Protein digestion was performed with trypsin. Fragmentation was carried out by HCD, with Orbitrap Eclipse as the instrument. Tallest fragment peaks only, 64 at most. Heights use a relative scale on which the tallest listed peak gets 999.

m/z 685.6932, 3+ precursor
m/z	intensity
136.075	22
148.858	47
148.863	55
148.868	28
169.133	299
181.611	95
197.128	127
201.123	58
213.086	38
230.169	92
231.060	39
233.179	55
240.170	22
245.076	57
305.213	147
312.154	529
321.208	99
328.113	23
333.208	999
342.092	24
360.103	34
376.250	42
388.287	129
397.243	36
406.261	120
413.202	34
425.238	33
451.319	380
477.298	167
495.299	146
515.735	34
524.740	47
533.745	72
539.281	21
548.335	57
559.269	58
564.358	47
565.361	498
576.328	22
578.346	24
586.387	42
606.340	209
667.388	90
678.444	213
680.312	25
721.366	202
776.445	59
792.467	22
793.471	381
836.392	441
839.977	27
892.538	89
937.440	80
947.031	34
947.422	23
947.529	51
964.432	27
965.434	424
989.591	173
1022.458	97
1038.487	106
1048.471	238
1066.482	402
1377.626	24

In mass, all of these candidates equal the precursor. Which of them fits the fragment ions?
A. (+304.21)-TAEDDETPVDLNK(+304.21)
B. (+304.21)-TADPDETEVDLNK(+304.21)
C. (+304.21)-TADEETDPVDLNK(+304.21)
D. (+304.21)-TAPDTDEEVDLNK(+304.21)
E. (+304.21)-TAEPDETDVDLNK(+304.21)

Candidate A: (+304.21)-TAEDDETPVDLNK(+304.21). How many b and y ions does each candidate match? 16 for A, 9 for B, 13 for C, 9 for D and 10 for E.

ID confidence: very strong
Peak assignments:
169.133 internal PV-CO
197.128 internal PV
231.060 internal DD
245.076 internal ED
305.213 cleaved tag
312.154 internal PVD
342.092 internal EDD-H2O
360.103 internal EDD
397.243 y4²⁺
406.261 b1
413.202 internal TPVD
425.238 internal PVDL
451.319 y1
477.298 b2
495.299 y6²⁺
539.281 internal PVDLN
548.335 y2-NH3
565.361 y2
578.346 a3
606.340 b3
678.444 y3
721.366 b4
776.445 y4-NH3
793.471 y4
836.392 b5
892.538 y5
937.440 a6
947.422 b6-H2O
965.434 b6
989.591 y6
1038.487 a7
1048.471 b7-H2O
1066.482 b7
1377.626 b10